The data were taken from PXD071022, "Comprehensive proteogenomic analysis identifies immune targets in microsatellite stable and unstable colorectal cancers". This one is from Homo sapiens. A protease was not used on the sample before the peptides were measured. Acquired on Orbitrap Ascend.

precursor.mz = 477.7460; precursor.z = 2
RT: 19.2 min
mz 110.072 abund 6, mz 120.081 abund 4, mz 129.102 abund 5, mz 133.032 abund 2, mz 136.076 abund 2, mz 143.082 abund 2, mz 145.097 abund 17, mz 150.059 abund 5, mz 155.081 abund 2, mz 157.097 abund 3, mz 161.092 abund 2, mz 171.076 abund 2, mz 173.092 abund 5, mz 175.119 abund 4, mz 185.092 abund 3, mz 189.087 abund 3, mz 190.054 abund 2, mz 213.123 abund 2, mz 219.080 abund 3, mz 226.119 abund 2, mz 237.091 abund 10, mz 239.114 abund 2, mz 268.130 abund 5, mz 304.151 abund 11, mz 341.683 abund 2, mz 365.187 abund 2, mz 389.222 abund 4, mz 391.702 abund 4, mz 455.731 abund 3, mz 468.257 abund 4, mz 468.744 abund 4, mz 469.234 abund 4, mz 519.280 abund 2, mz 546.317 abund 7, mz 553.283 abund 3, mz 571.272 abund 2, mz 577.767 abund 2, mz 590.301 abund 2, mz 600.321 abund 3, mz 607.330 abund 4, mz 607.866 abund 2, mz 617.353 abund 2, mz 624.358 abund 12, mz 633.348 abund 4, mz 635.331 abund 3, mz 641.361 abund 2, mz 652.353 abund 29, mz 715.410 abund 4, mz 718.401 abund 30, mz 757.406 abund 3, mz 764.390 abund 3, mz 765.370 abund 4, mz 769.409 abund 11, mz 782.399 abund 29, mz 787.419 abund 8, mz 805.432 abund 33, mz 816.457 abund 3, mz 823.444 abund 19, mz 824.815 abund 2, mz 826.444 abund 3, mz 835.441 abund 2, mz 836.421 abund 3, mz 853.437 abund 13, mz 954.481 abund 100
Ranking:
* TAFRNKSM: near certain, 99%
Chemical formula: C40H67N13O12S
Backbone bonds with an ion: 6 of 7
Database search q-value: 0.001
From protein: NADH dehydrogenase [ubiquinone] 1 beta subcomplex subunit 1 (NDUFB1, O75438)
Protein positions: 36-43
Precursor neutral mass: 953.477 Da
Order taken from the database: R4-N5
Ions assigned:
mz 110.072 abund 6 "?", mz 120.081 abund 4 "imm. F", mz 129.102 abund 5 "?", mz 133.032 abund 2 "?", mz 136.076 abund 2 "?", mz 143.082 abund 2 "?", mz 145.097 abund 17 "a(2)", mz 150.059 abund 5 "y(1)", mz 155.081 abund 2 "b(2)-H2O", mz 157.097 abund 3 "?", mz 161.092 abund 2 "?", mz 171.076 abund 2 "?", mz 173.092 abund 5 "b(2)", mz 175.119 abund 4 "?", mz 185.092 abund 3 "?", mz 189.087 abund 3 "?", mz 190.054 abund 2 "?", mz 213.123 abund 2 "?", mz 219.080 abund 3 "y(2)-H2O", mz 226.119 abund 2 "?", mz 237.091 abund 10 "y(2)", mz 239.114 abund 2 "?", mz 268.130 abund 5 "?", mz 304.151 abund 11 "?", mz 341.683 abund 2 "?", mz 365.187 abund 2 "y(3)", mz 389.222 abund 4 "?", mz 391.702 abund 4 "y(6) 2+", mz 455.731 abund 3 "?", mz 468.257 abund 4 "?", mz 468.744 abund 4 "parent-H2O 2+", mz 469.234 abund 4 "parent-NH3 2+", mz 519.280 abund 2 "?", mz 546.317 abund 7 "internal FRNK", mz 553.283 abund 3 "?", mz 571.272 abund 2 "?", mz 577.767 abund 2 "?", mz 590.301 abund 2 "b(5)", mz 600.321 abund 3 "?", mz 607.330 abund 4 "?", mz 607.866 abund 2 "?", mz 617.353 abund 2 "?", mz 624.358 abund 12 "?", mz 633.348 abund 4 "?", mz 635.331 abund 3 "y(5)", mz 641.361 abund 2 "?", mz 652.353 abund 29 "?", mz 715.410 abund 4 "?", mz 718.401 abund 30 "b(6)", mz 757.406 abund 3 "?", mz 764.390 abund 3 "y(6)-H2O", mz 765.370 abund 4 "y(6)-NH3", mz 769.409 abund 11 "?", mz 782.399 abund 29 "y(6)", mz 787.419 abund 8 "b(7)-H2O", mz 805.432 abund 33 "b(7)", mz 816.457 abund 3 "?", mz 823.444 abund 19 "?", mz 824.815 abund 2 "?", mz 826.444 abund 3 "?", mz 835.441 abund 2 "?", mz 836.421 abund 3 "?", mz 853.437 abund 13 "y(7)", mz 954.481 abund 100 "parent"